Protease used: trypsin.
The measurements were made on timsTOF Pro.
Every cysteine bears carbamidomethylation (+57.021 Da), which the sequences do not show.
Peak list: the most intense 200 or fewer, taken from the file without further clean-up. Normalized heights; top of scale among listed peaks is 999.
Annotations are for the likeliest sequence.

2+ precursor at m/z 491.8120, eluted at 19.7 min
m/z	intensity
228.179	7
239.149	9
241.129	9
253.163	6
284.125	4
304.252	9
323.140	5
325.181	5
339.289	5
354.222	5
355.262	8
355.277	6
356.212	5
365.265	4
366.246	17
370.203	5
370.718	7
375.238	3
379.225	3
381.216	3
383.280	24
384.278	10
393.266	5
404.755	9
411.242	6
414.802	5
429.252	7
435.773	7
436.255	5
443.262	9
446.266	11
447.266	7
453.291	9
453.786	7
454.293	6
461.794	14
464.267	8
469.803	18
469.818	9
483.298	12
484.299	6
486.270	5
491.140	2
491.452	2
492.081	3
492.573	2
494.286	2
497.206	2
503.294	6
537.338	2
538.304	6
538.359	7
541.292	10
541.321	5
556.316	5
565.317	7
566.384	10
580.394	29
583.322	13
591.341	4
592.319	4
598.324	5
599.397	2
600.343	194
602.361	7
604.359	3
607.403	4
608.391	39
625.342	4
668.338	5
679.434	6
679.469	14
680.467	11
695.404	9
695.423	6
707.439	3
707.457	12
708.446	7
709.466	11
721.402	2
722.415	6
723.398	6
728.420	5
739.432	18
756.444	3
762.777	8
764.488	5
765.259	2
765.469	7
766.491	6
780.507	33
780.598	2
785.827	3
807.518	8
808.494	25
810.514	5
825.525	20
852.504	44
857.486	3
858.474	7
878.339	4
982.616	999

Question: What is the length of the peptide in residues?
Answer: It has 9 residues.

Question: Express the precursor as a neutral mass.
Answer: 981.609 Da; that is (m/z − 1.00728) times 2.

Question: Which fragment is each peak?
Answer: 375.238 -> y3, 446.266 -> y4, 503.294 -> y5, 600.343 -> y6, 756.444 -> y7, 383.280 -> b3, 608.391 -> b6, 707.457 -> b7, 808.494 -> b8, 404.755 -> b8^2+, 429.252 -> y4-NH3, 486.270 -> y5-NH3, 583.322 -> y6-NH3, 739.432 -> y7-NH3, 852.504 -> y8-NH3, 365.265 -> b3-H2O, 366.246 -> b3-NH3, 355.277 -> a3, 580.394 -> a6, 780.507 -> a8, 483.298 -> precursor-NH3^2+, 982.616 -> precursor

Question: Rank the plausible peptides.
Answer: LLRPGAVTR
P(correct): 99%
Also possible: none close